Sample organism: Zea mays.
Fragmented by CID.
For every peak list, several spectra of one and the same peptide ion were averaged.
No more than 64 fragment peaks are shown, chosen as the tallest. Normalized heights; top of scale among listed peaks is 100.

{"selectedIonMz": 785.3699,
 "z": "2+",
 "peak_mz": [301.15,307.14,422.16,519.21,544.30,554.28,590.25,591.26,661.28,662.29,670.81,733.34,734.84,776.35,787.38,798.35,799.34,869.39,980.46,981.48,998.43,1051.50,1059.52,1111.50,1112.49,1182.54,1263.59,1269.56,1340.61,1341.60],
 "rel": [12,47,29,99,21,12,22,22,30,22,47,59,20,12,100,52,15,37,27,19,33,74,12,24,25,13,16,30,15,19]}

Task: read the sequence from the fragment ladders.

Taking the precursor at m/z 785.3699 with its charge of 2+, we get a neutral mass of 1568.725 Da.

y-ion ladder, read starting at the C-terminus, from H2O plus a proton (19.018):
y(n) 307.14: +288.12 = residues left unassigned
y(n) 422.16: +115.02 = a gap consistent with D
y(n) 519.21: +97.05 = P
y(n) 590.25: +71.04 = A
y(n) 661.28: +71.03 = A
y(n) 798.35: +137.07 = H
y(n) 869.39: +71.04 = A
y(n) 998.43: +129.04 = E
y(n) 1111.50: +113.07 = L/I
y(n) 1182.54: +71.04 = A
y(n) 1269.56: +87.02 = S
y(n) 1340.61: +71.05 = A
The gap from the last y ion to the whole peptide (MH+) is 229.12, which corresponds to perhaps Q + T (order unknown)

In the b series, reading runs from the N-terminus and begins at a proton (1.007):
b(n) 301.15: +300.14 = residues left unassigned
b(n) 980.46: +679.31 = residues left unassigned
b(n) 1051.50: +71.04 = A
b(n) 1263.59: +212.09 = perhaps D + P (order unknown)
MH+ - H2O - last b ion: 288.13 = residues left unassigned

Result: {229.12}ASALEAHAAP{115.02}{288.12}, incomplete where a mass is shown. L is written for L/I.

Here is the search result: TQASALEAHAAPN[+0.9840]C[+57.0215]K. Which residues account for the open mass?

Gap 229.12 -> TQ (229.106)
Gap 115.02 -> N[+0.9840] (115.027)
Gap 288.12 -> C[+57.0215]K (288.126)
Calculated mass 1568.725 Da; observed 1568.725 Da.

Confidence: 99%
Marked peaks: 301.15: b3+; 307.14: y2+; 422.16: y3+; 519.21: y4+; 554.28: b6-H2O+; 590.25: y5+; 661.28: y6+; 662.29: y13-NH3++; 670.81: y13++; 734.84: y14++; 776.35: prec-H2O++; 798.35: y7+; 799.34: y7+ isotope; 869.39: y8+; 980.46: b10+; 981.48: b10+ isotope; 998.43: y9+; 1051.50: b11+; 1111.50: y10+; 1112.49: y10+ isotope; 1182.54: y11+; 1263.59: b13+; 1269.56: y12+; 1340.61: y13+; 1341.60: y13+ isotope